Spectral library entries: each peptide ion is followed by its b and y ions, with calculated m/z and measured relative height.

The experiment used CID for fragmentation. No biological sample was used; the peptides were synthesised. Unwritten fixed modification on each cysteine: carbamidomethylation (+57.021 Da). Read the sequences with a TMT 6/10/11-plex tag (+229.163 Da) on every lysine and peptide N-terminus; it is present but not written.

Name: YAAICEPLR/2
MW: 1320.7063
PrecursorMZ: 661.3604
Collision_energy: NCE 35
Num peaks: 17
288.203 1 y2+
385.256 65 y3+
393.234 30 b1+
394.210 5 y6++
464.271 25 b2+
465.247 4 y8++
514.298 5 y4+
535.308 40 b3+
648.392 36 b4+
674.329 13 y5+
787.413 20 y6+
808.422 25 b5+
858.450 33 y7+
929.487 55 y8+
937.465 100 b6+
1034.518 5 b7+
1147.602 15 b8+

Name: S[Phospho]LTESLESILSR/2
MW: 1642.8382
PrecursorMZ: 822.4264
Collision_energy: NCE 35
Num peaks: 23
262.151 4 y2+
375.235 20 y3+
397.169 26 b1+
452.759 2 y8++
488.319 15 y4+
510.253 2 b2+
517.280 2 y9++
575.351 96 y5+
611.300 6 b3+
624.346 14 y11++
704.394 28 y6+
740.343 28 b4+
827.375 7 b5+
904.510 100 y8+
940.459 4 b6+
1033.552 52 y9+
1069.502 40 b7+
1134.600 55 y10+
1156.534 10 b8+
1247.684 62 y11+
1269.618 7 b9+
1382.702 9 b10+
1469.734 6 b11+

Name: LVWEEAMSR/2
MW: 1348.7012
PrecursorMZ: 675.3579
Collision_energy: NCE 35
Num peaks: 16
262.151 3 y2+
343.254 78 b1+
393.191 4 y3+
442.323 69 b2+
464.229 97 y4+
504.234 1 y8++
593.271 69 y5+
628.402 32 b3+
722.314 23 y6+
757.445 74 b4+
886.487 94 b5+
908.393 95 y7+
957.524 58 b6+
1007.461 100 y8+
1088.565 31 b7+
1175.597 24 b8+

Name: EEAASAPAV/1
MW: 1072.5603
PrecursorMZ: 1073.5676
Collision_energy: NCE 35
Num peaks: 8
359.213 2 b1+
488.255 9 b2+
559.292 11 b3+
630.330 20 b4+
717.362 39 b5+
788.399 100 b6+
885.452 3 b7+
956.489 16 b8+

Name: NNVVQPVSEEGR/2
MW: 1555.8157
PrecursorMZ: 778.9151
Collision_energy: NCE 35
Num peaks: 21
232.140 15 y2+
344.213 23 b1+
361.183 29 y3+
458.256 52 b2+
490.226 5 y4+
557.324 86 b3+
577.258 20 y5+
656.393 91 b4+
676.326 5 y6+
773.379 58 y7+
784.451 63 b5+
881.504 5 b6+
901.437 41 y8+
980.573 36 b7+
1000.506 100 y9+
1067.605 10 b8+
1099.574 29 y10+
1196.647 34 b9+
1213.617 31 y11+
1325.690 40 b10+
1382.711 14 b11+

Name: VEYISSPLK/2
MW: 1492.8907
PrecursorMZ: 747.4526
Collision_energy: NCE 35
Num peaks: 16
329.239 28 b1+
376.276 46 y1+
458.281 72 b2+
489.360 6 y2+
586.413 100 y3+
621.345 80 b3+
673.445 47 y4+
734.429 63 b4+
760.477 85 y5+
821.461 39 b5+
873.561 51 y6+
908.493 37 b6+
1005.545 2 b7+
1036.624 55 y7+
1118.630 21 b8+
1165.667 51 y8+

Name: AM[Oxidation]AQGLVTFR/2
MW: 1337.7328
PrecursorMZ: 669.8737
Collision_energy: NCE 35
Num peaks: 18
301.207 53 b1+
322.187 17 y2+
423.235 32 y3+
448.243 28 b2+
519.280 30 b3+
519.774 12 y9++
522.303 23 y4+
635.388 12 y5+
647.338 100 b4+
692.409 29 y6+
704.360 19 b5+
817.444 55 b6+
820.468 35 y7+
891.505 51 y8+
916.512 80 b7+
1017.560 35 b8+
1038.540 42 y9+
1164.628 46 b9+

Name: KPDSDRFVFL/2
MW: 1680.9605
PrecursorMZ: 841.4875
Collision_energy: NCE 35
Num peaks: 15
501.287 12 b5++
579.338 17 b6++
587.428 58 b1+
652.872 12 b7++
681.408 63 y5+
684.481 12 b2+
702.406 17 b8++
775.940 24 b9++
796.435 3 y6+
799.508 98 b3+
883.467 100 y7+
886.540 1 b4+
998.494 1 y8+
1001.567 48 b5+
1095.547 57 y9+